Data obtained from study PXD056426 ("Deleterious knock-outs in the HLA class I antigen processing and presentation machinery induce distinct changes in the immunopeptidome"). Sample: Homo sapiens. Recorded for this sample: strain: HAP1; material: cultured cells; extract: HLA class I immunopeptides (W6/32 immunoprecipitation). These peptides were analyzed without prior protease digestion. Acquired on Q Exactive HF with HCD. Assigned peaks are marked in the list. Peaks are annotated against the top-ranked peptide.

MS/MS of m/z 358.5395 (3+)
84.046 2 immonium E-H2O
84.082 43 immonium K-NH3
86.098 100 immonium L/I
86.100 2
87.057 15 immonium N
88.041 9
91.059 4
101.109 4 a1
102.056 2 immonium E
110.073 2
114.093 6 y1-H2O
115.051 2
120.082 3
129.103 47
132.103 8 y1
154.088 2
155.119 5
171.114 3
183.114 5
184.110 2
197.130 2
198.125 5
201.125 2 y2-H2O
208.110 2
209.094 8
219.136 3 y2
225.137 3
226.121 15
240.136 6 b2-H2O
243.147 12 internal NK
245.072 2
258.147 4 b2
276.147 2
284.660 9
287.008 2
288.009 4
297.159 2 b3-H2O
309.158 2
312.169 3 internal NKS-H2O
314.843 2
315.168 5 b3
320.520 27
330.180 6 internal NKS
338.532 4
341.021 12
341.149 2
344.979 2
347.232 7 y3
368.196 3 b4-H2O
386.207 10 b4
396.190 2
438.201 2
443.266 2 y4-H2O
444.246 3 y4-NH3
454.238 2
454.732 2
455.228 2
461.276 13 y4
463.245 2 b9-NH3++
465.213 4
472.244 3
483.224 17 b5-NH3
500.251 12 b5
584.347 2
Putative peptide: KEGANINKSL
ID confidence: near certain, 99%
Runners-up: none close
Elemental formula: C45H80N14O16; Theoretical neutral mass: 1072.5877 Da; Intensity explained: 58%; Cleavages seen: 8 of 9; Observed mass: 1072.597 Da; Residues the ladder does not order: K1-E2